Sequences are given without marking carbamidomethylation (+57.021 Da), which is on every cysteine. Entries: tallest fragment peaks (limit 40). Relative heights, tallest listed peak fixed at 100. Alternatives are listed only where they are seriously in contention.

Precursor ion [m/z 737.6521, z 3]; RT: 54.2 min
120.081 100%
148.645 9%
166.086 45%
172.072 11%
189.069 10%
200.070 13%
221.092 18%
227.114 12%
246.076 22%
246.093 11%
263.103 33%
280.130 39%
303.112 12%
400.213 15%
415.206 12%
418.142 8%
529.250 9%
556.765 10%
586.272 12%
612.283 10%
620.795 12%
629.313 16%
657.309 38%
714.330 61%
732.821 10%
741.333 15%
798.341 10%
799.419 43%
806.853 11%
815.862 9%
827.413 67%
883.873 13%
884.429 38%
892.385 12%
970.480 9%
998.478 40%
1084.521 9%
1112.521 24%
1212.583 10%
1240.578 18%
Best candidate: GNSRGGGAGLGNNQGSNMGGGMNF (confidence 99%)
Molecular formula: C85H135N33O33S2 | Precursor error: +0.1 ppm | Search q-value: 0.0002 | Protein: TAR DNA-binding protein 43 (TARDBP, Q13148) | Location: 290-313
Annotated peaks:
| m/z | ion |
|---|---|
| 120.081 | imm(F) |
| 166.086 | y1 |
| 172.072 | b2 |
| 189.069 | int MG |
| 246.093 | int NM |
| 263.103 | y2-NH3 |
| 280.130 | y2 |
| 303.112 | int NMG |
| 415.206 | b4 |
| 529.250 | b6 |
| 556.765 | b13²⁺ |
| 586.272 | b7 |
| 612.283 | b14-NH3²⁺ |
| 620.795 | b14²⁺ |
| 629.313 | a8 |
| 657.309 | b8 |
| 714.330 | b9 |
| 741.333 | b17-NH3²⁺ |
| 799.419 | a10 |
| 806.853 | b18-NH3²⁺ |
| 827.413 | b10 |
| 884.429 | b11 |
| 892.385 | b21-NH3²⁺ |
| 970.480 | a12 |
| 998.478 | b12 |
| 1084.521 | a13 |
| 1112.521 | b13 |
| 1212.583 | a14 |
| 1240.578 | b14 |

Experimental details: Sample species: Homo sapiens. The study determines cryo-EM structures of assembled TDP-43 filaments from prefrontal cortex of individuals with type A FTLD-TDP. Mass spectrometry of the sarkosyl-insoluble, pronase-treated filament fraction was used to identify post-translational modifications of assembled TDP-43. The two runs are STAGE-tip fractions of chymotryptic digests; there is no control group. Digestion: chymotrypsin. Tandem mass spectra were obtained on Orbitrap Eclipse by means of HCD fragmentation.